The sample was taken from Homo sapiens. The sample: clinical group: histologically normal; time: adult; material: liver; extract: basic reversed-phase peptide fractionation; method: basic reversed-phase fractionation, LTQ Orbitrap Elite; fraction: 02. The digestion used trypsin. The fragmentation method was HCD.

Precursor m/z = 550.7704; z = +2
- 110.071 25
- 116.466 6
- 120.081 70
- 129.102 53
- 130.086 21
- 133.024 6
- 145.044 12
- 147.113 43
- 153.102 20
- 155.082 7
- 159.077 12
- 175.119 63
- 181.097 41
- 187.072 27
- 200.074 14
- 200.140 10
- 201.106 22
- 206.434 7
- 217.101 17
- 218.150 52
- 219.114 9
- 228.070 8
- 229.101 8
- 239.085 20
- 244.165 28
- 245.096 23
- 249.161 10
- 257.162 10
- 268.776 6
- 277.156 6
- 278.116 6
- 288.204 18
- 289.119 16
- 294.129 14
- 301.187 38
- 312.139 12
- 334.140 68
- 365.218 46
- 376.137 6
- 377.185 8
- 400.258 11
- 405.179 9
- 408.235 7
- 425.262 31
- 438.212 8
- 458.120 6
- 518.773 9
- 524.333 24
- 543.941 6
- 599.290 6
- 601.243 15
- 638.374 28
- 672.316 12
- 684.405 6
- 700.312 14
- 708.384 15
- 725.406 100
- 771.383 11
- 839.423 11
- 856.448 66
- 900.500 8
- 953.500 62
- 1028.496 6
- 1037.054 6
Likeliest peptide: M(+15.99)PMSNVHLR
Match confidence: secure
Elemental formula: C45H77N15O13S2
Calculated mass: 1099.5267 Da
Mass error: -0.4 ppm
From protein: Aldehyde oxidase (AOX1, Q06278)
Residues: 1065-1073
Protein's organism: Homo sapiens
What each peak is: [(175.119, "y1 +R"), (288.204, "y2 +L"), (425.262, "y3 +H"), (524.333, "y4 +V"), (638.374, "y5 +N"), (725.406, "y6 +S"), (856.448, "y7 +M"), (953.500, "y8 +P"), (245.096, "b2 +M(+15.99)P"), (376.137, "b3 +M"), (408.235, "y3-NH3"), (708.384, "y6-NH3"), (839.423, "y7-NH3"), (181.097, "b2-CH4SO"), (312.139, "b3-CH4SO"), (217.101, "a2"), (518.773, "p-CH4SO²⁺"), (438.212, "int(SNVH)"), (110.071, "imm. H")]